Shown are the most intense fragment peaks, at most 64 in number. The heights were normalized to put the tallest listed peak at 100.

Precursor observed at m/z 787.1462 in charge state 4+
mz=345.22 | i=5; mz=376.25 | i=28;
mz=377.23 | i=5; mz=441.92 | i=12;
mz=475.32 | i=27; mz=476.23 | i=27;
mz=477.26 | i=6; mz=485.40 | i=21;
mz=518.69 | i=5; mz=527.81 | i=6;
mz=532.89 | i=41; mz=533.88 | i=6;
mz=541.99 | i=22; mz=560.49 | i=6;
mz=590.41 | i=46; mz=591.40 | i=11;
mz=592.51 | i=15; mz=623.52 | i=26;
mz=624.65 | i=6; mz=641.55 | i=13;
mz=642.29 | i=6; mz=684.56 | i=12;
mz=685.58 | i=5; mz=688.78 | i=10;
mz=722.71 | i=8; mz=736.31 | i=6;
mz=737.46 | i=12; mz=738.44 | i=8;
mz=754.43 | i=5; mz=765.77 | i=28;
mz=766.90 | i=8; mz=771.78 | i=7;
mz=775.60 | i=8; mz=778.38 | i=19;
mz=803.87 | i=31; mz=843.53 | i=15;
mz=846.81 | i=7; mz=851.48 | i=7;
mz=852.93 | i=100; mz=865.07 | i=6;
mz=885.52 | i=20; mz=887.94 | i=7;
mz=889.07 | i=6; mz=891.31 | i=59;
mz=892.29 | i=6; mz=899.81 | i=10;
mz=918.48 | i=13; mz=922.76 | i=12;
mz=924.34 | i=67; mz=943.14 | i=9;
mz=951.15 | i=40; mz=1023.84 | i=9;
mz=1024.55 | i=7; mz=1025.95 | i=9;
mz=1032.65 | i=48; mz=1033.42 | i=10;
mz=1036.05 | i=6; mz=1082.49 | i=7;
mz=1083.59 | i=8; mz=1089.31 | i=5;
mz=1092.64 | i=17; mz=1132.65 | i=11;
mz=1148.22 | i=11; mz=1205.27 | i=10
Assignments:
ion	m/z
y1	376.25
y1 13C	377.23
b7^2	441.92
y2	475.32
b8^2	485.40
b9^2	541.99
y3	590.41
y3 13C	591.40
b13^3	592.51
b10^2	623.52
b14^3	641.55
b15^3	684.56
y13^3	688.78
b6-18	736.31
y4	737.46
b6	754.43
b17^3	765.77
b18^3	803.87
y5	851.48
b19^3	852.93
y10^2	865.07
b13^2	887.94
b20^3	891.31
y11^2	922.76
b21^3	924.34
y12^2	951.15
b15^2	1025.95
y13^2	1032.65
b9	1082.49
b16^2	1083.59
y14^2	1089.31
y15^2	1132.65
b17^2	1148.22
b18^2	1205.27
Peptide call: [TMT6plex]-HDGTGGQSIYGDK[TMT6plex]FEDENFDVK[TMT6plex]
Posterior probability: 0.99
Modifications: a TMT 6/10/11-plex tag on the N-terminus, a TMT 6/10/11-plex tag on K13 and a TMT 6/10/11-plex tag on K22; Chemical formula: C130[13C]12H212N31[15N]3O46; Theoretical neutral mass: 3144.5609 Da; Bond coverage: 16 of 21; Protein's organism: Homo sapiens; Precursor neutral mass: 3144.556 Da

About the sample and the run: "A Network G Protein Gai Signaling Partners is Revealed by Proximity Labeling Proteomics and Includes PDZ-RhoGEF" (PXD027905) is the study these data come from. The sample was sourced from Homo sapiens. Proteins were cut into peptides with trypsin. Instrument and fragmentation method: Orbitrap Fusion, CID. Fragment m/z values are accurate only to about 0.5.